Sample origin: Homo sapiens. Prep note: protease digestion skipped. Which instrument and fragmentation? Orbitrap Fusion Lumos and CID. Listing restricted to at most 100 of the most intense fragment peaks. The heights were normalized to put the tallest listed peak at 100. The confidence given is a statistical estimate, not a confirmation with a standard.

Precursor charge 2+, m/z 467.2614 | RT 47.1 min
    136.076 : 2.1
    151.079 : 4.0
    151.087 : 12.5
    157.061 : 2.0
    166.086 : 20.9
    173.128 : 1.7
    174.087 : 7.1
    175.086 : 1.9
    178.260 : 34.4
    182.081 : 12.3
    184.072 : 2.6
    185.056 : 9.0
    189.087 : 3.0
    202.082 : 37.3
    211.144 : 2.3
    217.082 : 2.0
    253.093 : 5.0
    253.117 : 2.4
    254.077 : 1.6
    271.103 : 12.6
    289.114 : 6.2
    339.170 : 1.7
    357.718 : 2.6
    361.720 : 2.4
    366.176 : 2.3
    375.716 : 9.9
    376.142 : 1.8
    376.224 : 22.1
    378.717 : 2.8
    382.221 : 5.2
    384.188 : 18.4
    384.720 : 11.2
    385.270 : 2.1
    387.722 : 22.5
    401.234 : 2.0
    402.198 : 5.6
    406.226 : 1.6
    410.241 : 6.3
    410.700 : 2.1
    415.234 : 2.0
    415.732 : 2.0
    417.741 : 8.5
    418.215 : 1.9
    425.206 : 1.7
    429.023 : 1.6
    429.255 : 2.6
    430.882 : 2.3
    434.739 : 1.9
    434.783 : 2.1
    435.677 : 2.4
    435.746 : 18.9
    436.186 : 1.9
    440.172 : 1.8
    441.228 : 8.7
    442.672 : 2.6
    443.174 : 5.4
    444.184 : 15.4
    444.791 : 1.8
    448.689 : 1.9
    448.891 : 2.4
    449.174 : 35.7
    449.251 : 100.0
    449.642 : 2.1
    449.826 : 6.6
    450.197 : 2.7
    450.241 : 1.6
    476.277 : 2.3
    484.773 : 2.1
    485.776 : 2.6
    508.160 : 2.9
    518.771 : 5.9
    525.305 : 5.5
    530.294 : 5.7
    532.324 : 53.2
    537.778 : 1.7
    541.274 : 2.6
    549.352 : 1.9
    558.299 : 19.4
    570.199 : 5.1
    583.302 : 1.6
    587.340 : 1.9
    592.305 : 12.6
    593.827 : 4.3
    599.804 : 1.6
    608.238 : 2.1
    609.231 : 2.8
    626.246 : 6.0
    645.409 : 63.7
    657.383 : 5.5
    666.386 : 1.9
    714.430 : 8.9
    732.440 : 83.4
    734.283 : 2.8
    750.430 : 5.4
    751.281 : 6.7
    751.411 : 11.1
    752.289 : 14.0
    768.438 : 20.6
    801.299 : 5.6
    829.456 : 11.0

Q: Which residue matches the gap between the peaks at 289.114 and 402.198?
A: gap=113.084; residue=leucine or isoleucine (L/I); residue mass=113.084

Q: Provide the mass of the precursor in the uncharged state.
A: The m/z less the proton mass (1.00728), all multiplied by 2, is 932.508 Da.

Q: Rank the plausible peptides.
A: NSSIRPIF - 99%

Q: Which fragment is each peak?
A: y6 at 732.440 | y5 at 645.409 | y4 at 532.324 | b2 at 202.082 | y3 at 376.224 | y1 at 166.086 | b7 at 768.438 | b5 at 558.299 | b4-H2O at 384.188 | b3-H2O at 271.103 | b7²⁺ at 384.720 | b7-NH3 at 751.411 | b7-H2O²⁺ at 375.716 | b2-NH3 at 185.056 | y6-H2O at 714.430 | a2 at 174.087 | y7²⁺ at 410.241 | b3 at 289.114 | b4 at 402.198 | b7-H2O at 750.430 | y6-H2O²⁺ at 357.718 | b5-NH3 at 541.274 | b2-H2O at 184.072 | PI internal at 211.144 | y7-H2O²⁺ at 401.234

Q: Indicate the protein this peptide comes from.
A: Protein regulator of cytokinesis 1 (PRC1, O43663), residues 499 to 506.

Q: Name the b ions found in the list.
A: b2, b3, b4, b5 and b7.